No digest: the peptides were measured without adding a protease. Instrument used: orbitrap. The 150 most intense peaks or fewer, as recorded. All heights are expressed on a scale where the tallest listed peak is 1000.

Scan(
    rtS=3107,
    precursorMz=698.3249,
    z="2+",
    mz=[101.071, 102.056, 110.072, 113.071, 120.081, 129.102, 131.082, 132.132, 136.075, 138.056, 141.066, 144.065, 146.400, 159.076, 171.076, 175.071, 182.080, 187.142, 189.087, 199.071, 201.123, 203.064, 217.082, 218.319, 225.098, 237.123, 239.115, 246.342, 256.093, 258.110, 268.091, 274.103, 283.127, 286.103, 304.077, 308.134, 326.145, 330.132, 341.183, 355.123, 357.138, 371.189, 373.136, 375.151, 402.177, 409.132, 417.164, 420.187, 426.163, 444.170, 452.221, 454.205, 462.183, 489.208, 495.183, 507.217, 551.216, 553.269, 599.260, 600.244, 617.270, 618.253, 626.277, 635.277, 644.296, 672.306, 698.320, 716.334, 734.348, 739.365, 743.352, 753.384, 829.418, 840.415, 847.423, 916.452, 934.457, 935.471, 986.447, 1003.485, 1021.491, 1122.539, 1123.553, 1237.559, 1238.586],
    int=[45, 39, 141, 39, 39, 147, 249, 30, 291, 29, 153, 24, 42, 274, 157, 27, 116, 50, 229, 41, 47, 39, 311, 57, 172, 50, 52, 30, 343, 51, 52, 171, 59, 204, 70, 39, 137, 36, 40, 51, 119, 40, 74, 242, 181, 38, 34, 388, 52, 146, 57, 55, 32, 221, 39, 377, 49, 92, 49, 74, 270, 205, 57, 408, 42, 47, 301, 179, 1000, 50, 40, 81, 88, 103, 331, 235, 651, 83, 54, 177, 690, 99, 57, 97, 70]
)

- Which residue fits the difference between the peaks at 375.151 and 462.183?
  Subtraction gives 87.032, which matches the residue mass of serine (S) (87.032).

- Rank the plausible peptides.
  ASDTSSLVQSHTY - 99%

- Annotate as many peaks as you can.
  y6 = 734.348, y9 = 1021.491, y8 = 934.457, y5 = 635.277, y3 = 420.187, y4 = 507.217, b3-H2O = 256.093, y7 = 847.423, internal DT = 217.082, precursor++ = 698.320, immonium Y = 136.075, b2 = 159.076, y5-H2O = 617.270, a2 = 131.082, b4 = 375.151, y8-H2O = 916.452, internal TS = 189.087, y4-H2O = 489.208, y5-NH3 = 618.253, y3-H2O = 402.177, y6-H2O = 716.334, y9-H2O = 1003.485, internal SH = 225.098, b3 = 274.103, internal TS-H2O = 171.076, b2-H2O = 141.066, b5-H2O = 444.170, immonium H = 110.072, internal SHT = 326.145, b4-H2O = 357.138, y1 = 182.080, y10 = 1122.539, y11 = 1237.559, y7-H2O = 829.418, y2 = 283.127, internal VQSH = 452.221, internal QSHT = 454.205, internal HT = 239.115, internal SL = 201.123, immonium Q = 101.071, internal DT-H2O = 199.071, b8-H2O = 743.352, internal SHT-H2O = 308.134, internal SD = 203.064, b5 = 462.183, internal SS = 175.071